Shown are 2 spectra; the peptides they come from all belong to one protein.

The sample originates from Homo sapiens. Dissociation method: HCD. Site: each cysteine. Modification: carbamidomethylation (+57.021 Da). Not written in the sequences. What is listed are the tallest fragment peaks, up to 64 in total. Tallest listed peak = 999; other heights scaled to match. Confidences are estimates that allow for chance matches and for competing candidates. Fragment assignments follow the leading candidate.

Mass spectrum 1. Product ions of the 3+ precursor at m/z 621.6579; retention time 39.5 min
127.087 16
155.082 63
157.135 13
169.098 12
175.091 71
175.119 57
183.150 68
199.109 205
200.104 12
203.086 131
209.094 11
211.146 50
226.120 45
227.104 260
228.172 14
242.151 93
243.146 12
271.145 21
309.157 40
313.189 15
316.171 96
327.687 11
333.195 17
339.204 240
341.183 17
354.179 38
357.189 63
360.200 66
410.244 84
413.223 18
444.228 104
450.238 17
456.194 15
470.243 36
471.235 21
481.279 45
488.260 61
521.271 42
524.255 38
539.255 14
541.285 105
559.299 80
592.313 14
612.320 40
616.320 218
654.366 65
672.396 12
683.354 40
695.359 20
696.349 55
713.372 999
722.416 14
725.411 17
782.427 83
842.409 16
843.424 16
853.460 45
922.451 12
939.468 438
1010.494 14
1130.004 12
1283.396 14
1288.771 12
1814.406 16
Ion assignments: 175.119: y1 +R; 360.200: y3 +GQ; 488.260: y4 +Q; 559.299: y5 +A; 616.320: y6 +G; 713.372: y7 +P; 357.189: y7^2; 842.409: y8 +E; 939.468: y9 +P; 470.243: y9^2; 203.086: b2 +MA; 316.171: b3 +L; 444.228: b4 +Q; 541.285: b5 +P; 654.366: b6 +L; 782.427: b7 +Q; 853.460: b8 +A; 471.235: y4-NH3; 696.349: y7-NH3; 922.451: y9-NH3; 524.255: b5-NH3; 175.091: a2; 127.087: PG-CO internal; 155.082: PG internal; 169.098: AP internal; 183.150: PL-CO internal; 199.109: PE-CO internal; 200.104: QA internal; 209.094: PE-H2O internal; 211.146: PL internal; 226.120: QP internal; 227.104: PE internal; 242.151: LQ internal; 313.189: ALQ internal; 339.204: LQP internal; 354.179: PGAQ internal; 410.244: ALQP internal; 481.279: PLQAA internal
Possible sequences:
1) MALQPLQAAPEPGAQGQR [firm, 99%]

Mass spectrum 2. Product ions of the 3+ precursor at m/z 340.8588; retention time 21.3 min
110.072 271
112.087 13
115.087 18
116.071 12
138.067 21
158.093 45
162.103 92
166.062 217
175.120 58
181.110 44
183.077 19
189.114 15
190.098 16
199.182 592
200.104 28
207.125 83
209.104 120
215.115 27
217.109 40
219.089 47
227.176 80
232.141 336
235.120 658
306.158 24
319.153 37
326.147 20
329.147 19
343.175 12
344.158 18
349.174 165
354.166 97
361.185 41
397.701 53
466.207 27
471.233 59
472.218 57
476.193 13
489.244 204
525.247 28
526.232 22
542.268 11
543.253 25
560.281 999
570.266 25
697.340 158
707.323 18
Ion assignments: 175.120: y1 +R; 232.141: y2 +G; 361.185: y3 +E; 489.244: y4 +Q; 560.281: y5 +A; 697.340: y6 +H; 349.174: y6^2; 397.701: y7^2 +P; 227.176: b2 +LL; 158.093: y1-NH3; 215.115: y2-NH3; 343.175: y3-H2O; 344.158: y3-NH3; 471.233: y4-H2O; 472.218: y4-NH3; 542.268: y5-H2O; 543.253: y5-NH3; 199.182: a2; 181.110: HA-CO internal; 200.104: AQ internal; 207.125: PH-CO internal; 209.104: HA internal; 235.120: PH internal; 306.158: PHA internal; 329.147: AQE internal; 466.207: HAQE internal; 110.072: immonium H; 112.087: immonium R-NH3
Possible sequences:
1) LLPHAQEGR [firm, 99%]

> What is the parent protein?
Zinc transporter ZIP5 (SLC39A5, Q6ZMH5).

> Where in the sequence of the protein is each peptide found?
LLPHAQEGR (265-273), MALQPLQAAPEPGAQGQR (338-355).

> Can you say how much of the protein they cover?
Residue count: 27 covered of 540 total (5%).